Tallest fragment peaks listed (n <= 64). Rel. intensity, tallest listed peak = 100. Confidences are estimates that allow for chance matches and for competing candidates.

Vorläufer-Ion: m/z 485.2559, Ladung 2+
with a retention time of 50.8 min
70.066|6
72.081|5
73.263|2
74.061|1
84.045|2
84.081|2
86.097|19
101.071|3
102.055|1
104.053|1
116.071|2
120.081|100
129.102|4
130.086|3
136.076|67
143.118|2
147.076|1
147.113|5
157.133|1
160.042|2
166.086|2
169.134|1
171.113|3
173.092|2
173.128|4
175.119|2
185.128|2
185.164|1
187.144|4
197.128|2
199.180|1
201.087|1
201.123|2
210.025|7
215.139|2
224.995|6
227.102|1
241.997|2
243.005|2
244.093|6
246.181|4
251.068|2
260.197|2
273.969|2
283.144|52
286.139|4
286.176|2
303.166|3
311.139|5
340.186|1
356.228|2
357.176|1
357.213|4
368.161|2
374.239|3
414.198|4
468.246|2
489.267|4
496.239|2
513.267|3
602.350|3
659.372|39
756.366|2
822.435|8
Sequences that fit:
#1 FYGLDQVK - 0.99
Mods: none
Theoretical neutral mass: 968.4967 Da
Mass error: +0.5 ppm
Intensity explained: 81%
Backbone bonds with an ion: 7 of 7
Source protein: Amidohydrolase-related domain-containing protein (PLOB_00022826, A0ABN8NN12)
Species: Porites lobata
Precursor neutral mass: 968.497 Da
Assignments:
mz,ion
120.081,immonium F
136.076,immonium Y
283.144,a2
659.372,y6
86.097,immonium L/I
822.435,y7
244.093,internal DQ
72.081,immonium V
147.113,y1
311.139,b2
414.198,internal GLDQ
246.181,y2
129.102,y1-18
489.267,y4
357.213,y3-17
286.139,internal GLD
171.113,internal GL
374.239,y3
130.086,y1-17
602.350,y5
101.071,immonium Q
84.081,immonium K-17
368.161,b3
84.045,immonium Q-17
143.118,internal GL-28
356.228,y3-18
357.176,internal LDQ

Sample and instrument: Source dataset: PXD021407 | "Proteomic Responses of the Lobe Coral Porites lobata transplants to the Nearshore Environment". This sample is of Porites lobata origin. Sample conditions: material: coral fragment; extract: host S9 post-mitochondrial protein fraction, tryptic digest. Digestion of the proteins employed trypsin. Precursors were fragmented using HCD; instrument: Q Exactive.